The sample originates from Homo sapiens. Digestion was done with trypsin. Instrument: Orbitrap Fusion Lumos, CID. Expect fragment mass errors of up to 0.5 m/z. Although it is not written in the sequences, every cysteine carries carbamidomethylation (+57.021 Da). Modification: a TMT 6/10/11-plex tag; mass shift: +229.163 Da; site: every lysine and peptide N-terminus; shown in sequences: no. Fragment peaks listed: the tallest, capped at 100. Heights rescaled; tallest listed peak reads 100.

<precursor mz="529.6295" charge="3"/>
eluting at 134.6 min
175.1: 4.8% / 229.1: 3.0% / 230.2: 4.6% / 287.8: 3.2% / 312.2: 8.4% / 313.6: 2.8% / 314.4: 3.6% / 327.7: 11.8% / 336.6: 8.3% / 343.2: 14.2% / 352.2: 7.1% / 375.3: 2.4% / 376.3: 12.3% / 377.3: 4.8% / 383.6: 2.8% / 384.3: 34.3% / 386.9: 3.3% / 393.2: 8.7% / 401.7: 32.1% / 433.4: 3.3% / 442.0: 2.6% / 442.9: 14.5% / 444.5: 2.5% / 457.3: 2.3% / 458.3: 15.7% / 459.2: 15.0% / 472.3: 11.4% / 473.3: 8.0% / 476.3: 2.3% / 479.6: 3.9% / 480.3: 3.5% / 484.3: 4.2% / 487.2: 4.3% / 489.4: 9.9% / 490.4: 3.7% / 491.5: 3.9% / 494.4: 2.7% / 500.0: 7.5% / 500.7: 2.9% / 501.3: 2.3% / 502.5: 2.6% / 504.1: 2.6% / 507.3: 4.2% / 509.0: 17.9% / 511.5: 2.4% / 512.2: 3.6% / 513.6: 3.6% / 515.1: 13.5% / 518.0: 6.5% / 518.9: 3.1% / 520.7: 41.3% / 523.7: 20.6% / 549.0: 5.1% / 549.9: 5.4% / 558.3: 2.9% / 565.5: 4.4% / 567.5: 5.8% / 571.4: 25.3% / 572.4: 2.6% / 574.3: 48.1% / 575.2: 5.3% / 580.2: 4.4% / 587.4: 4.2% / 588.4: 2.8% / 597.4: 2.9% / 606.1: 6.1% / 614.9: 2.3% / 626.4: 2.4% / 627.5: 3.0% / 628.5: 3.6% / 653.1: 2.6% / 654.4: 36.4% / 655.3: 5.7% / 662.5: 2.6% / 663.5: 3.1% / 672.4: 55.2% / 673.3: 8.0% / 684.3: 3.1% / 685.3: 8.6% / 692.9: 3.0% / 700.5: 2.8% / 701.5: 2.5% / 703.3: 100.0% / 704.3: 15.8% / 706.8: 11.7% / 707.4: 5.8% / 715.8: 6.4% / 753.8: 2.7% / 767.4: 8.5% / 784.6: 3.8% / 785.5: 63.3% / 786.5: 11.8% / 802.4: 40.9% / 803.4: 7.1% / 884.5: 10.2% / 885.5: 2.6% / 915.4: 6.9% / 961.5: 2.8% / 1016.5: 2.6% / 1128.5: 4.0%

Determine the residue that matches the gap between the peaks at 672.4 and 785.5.
The distance between the peaks is 113.1, which fits the residue mass of leucine or isoleucine (L/I), 113.1.

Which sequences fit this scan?
* EIVTLVEDFHR (prob. 99%)

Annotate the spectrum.
y1 175.1
y2 312.2
y5-18^2+ 343.2
y5^2+ 352.2
b5-18^2+ 384.3
y6^2+ 401.7
b6^2+ 442.9
y7^2+ 458.3
y3 459.2
b2 472.3
y8^2+ 509.0
prec-18^3+ 523.7
y9^2+ 558.3
b3 571.4
b3 iso1 572.4
y4 574.3
y4 iso1 575.2
y10^2+ 614.9
b4-18 654.4
b4-18 iso1 655.3
b4 672.4
b4 iso1 673.3
y5-18 685.3
y5 703.3
y5 iso1 704.3
b10^2+ 706.8
b5-18 767.4
b5 785.5
b5 iso1 786.5
y6 802.4
y6 iso1 803.4
b6 884.5
b6 iso1 885.5
y7 915.4
y8 1016.5
b8 1128.5

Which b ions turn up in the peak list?
b2, b3, b4, b5, b6, b8 and b10.

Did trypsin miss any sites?
Missed sites: 0.